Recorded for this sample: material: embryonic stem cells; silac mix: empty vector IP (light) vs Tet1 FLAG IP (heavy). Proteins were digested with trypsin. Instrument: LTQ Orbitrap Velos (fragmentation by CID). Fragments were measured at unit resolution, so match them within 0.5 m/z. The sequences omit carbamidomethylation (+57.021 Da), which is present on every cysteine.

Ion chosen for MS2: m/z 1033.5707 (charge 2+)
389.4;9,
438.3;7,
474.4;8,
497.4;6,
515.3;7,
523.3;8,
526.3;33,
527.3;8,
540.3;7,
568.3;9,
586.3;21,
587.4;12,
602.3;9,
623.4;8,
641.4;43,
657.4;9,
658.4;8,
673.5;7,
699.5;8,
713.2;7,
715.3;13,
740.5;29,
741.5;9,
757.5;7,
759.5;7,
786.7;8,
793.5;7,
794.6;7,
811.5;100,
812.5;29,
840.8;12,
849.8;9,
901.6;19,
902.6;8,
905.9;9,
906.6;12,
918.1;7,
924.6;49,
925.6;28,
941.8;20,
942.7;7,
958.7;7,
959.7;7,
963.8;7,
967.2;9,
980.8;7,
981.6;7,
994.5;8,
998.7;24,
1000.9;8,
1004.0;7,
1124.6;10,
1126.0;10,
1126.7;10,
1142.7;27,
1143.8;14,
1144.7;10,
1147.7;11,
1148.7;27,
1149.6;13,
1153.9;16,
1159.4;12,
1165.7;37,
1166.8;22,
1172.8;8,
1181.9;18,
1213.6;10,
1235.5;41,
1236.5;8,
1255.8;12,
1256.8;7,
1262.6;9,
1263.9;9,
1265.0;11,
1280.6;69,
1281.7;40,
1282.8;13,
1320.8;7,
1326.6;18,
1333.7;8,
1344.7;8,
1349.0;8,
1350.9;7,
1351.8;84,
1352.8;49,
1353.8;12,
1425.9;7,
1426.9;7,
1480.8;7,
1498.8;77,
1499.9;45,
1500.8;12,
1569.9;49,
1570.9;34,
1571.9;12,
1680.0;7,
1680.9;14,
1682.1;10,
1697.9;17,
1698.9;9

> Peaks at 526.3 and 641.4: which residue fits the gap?
The residue matching the gap of 115.1 is aspartate (D), residue mass 115.0.

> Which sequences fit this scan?
IAALQAFADQLIAVDHYAK(+8.01), probability 99%

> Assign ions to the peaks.
m/z 389.4: y3
m/z 497.4: b5
m/z 526.3: y4
m/z 527.3: y4 M+1
m/z 568.3: b6
m/z 623.4: y5-H2O
m/z 641.4: y5
m/z 740.5: y6
m/z 741.5: y6 M+1
m/z 786.7: b8
m/z 793.5: y7-H2O
m/z 794.6: y7-NH3
m/z 811.5: y7
m/z 812.5: y7 M+1
m/z 849.8: y15(2+)
m/z 901.6: b9
m/z 902.6: b9 M+1
m/z 924.6: y8
m/z 925.6: y8 M+1
m/z 941.8: y17(2+)
m/z 1124.6: b11-H2O
m/z 1142.7: b11
m/z 1143.8: b11 M+1
m/z 1147.7: y10-H2O
m/z 1165.7: y10
m/z 1166.8: y10 M+1
m/z 1255.8: b12
m/z 1256.8: b12 M+1
m/z 1280.6: y11
m/z 1281.7: y11 M+1
m/z 1351.8: y12
m/z 1352.8: y12 M+1
m/z 1425.9: b14
m/z 1426.9: b14 M+1
m/z 1480.8: y13-H2O
m/z 1498.8: y13
m/z 1499.9: y13 M+1
m/z 1569.9: y14
m/z 1570.9: y14 M+1
m/z 1680.0: y15-H2O
m/z 1680.9: y15-NH3
m/z 1682.1: y15-NH3 M+1
m/z 1697.9: y15
m/z 1698.9: y15 M+1

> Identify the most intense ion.
Peak at m/z 811.5, assigned y7: the last 7 residues (AVDHYAK), charge 1+.